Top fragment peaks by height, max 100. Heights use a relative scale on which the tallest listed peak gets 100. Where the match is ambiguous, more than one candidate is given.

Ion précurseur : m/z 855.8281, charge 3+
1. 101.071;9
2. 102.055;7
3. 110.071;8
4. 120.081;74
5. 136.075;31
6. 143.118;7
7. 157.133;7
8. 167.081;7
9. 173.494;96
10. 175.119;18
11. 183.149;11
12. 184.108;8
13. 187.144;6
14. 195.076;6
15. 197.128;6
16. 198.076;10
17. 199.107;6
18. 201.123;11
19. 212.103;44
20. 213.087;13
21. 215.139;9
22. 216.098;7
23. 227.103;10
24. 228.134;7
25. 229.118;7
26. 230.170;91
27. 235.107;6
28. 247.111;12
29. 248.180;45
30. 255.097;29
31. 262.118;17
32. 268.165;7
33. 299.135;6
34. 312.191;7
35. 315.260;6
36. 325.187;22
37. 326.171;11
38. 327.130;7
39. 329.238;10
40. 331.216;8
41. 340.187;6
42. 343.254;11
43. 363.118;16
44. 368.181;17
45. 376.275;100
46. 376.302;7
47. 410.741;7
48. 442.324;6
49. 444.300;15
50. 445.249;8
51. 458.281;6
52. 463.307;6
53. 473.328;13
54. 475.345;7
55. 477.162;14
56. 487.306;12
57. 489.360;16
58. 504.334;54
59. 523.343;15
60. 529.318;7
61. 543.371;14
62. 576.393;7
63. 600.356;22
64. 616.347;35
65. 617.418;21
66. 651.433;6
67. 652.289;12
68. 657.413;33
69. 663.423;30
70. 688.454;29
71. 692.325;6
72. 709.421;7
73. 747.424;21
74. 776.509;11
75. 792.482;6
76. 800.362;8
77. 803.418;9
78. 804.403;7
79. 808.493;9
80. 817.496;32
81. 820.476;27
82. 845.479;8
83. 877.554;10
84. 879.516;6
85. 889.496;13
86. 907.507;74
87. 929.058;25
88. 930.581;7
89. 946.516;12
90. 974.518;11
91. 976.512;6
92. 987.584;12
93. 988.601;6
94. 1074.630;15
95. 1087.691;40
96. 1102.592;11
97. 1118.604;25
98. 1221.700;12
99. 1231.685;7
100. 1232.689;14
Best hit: (+229.16)-TIVNYSPNLIFSGIEAIQK(+229.16), 0.99
PTMs: a TMT 6/10/11-plex tag on the N-terminus and a TMT 6/10/11-plex tag on K19 | Precursor error: +0.2 ppm | Explained intensity: 44% | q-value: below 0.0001 | Order not fixed by the main ion series: P7-N8, S12-G13
Fragment ions: imm Q = 101.071 | imm E = 102.055 | imm F = 120.081 | imm Y = 136.075 | whole tag = 230.170 | internal SPN = 299.135 | internal PNL = 325.187 | b1 = 331.216 | y1 = 376.275 | b2 = 444.300 | y2-NH3 = 487.306 | y2 = 504.334 | b3 = 543.371 | y3 = 617.418 | b4 = 657.413 | y4 = 688.454 | a5 = 792.482 | y5 = 817.496 | b5 = 820.476 | a6 = 879.516 | b6-H2O = 889.496 | b6 = 907.507 | y6 = 930.581 | y15-NH3 2+ = 946.516 | y8 = 1074.630 | b8 = 1118.604 | y9 = 1221.700 | b9 = 1231.685

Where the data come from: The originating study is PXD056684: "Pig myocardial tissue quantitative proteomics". The sample was taken from Sus scrofa domesticus. The sample: strain: Large White; material: myocardial tissue. Digest: trypsin. Acquisition: HCD on Orbitrap Fusion.